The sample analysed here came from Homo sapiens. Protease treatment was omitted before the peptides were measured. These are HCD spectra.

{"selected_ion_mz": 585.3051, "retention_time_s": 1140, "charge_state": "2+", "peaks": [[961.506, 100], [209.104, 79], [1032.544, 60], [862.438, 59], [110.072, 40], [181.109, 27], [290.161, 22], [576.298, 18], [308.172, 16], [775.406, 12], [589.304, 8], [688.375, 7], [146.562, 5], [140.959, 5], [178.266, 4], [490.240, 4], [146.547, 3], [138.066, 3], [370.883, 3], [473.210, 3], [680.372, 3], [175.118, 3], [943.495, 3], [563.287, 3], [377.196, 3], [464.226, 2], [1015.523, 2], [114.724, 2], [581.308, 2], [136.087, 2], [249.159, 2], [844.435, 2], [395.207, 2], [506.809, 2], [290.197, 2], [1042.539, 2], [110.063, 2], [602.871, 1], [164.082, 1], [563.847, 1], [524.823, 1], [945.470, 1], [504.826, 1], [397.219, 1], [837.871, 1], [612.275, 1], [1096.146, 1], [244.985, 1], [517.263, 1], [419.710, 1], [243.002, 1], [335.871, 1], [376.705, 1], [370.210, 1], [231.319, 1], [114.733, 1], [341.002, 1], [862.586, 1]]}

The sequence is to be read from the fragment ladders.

Precursor m/z 585.3051 at 2+ works out to 1168.596 Da neutral mass.

Starting from water plus a proton (19.018), the y series reads from the C-terminus:
y1 175.118: +156.100 = R
y ion 490.240: +315.122 = a gap that may be E + W (this step gives no order)
y ion 589.304: +99.064 = V
y ion 688.375: +99.071 = V
y ion 775.406: +87.031 = S
y ion 862.438: +87.032 = S
y ion 961.506: +99.068 = V
y ion 1032.544: +71.038 = A
From the final y ion to the full peptide (MH+): 137.06 = H

Beginning at a proton (1.007), read the b ions from the N-terminus:
b2 209.104: +208.097 = a gap that may be A + H (this step gives no order)
b3 308.172: +99.068 = V
b4 395.207: +87.035 = S
b6 581.308: +186.101 = a gap that may be S + V (this step gives no order)
b7 680.372: +99.064 = V

What the steps support is HAVSSVV(315.122 Da)R; they leave the rest open.

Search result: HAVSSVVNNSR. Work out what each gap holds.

Gap 315.122 -> NNS (315.118)
Total: 1168.595 Da calculated, 1168.596 Da from the precursor.

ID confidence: very high
What each peak is: {"175.12": "y(1)", "490.24": "y(4)", "589.30": "y(5)", "688.38": "y(6)", "775.41": "y(7)", "862.44": "y(8)", "961.51": "y(9)", "1032.54": "y(10)", "209.10": "b(2)", "308.17": "b(3)", "395.21": "b(4)", "581.31": "b(6)", "680.37": "b(7)", "473.21": "y(4)-NH3", "844.44": "y(8)-H2O", "943.50": "y(9)-H2O", "1015.52": "y(10)-NH3", "290.16": "b(3)-H2O", "377.20": "b(4)-H2O", "464.23": "b(5)-H2O", "181.11": "a(2)", "576.30": "precursor-H2O^2", "110.07": "imm(H)"}